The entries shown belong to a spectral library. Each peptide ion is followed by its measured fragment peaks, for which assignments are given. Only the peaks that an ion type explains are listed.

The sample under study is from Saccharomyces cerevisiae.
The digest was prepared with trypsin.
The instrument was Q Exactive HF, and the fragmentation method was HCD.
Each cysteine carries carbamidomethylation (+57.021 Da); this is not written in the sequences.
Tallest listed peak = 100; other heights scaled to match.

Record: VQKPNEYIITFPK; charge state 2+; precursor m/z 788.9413
120.081 14 Imm-F
129.102 96 y1-H2O
130.087 9 y1-NH3
136.076 13 Imm-Y
147.113 20 y1
197.129 7 IT-H2O internal
211.109 21 b2-NH3
212.103 7 PN internal
215.139 7 IT internal
226.154 15 y2-H2O
228.134 59 b2
244.166 64 y2
257.162 7 QK internal
341.146 10 PNE internal
391.233 14 y3
492.284 15 y4
504.208 14 PNEY internal
605.370 13 y5
611.331 7 y10^2
617.293 16 PNEYI internal
666.868 6 y11-NH3^2
675.379 36 y11^2
730.382 16 PNEYII internal
730.894 7 y12-NH3^2
881.509 6 y7
1106.587 11 y9-H2O
1124.596 8 y9
1221.653 100 y10
1349.748 19 y11
Certainty: very high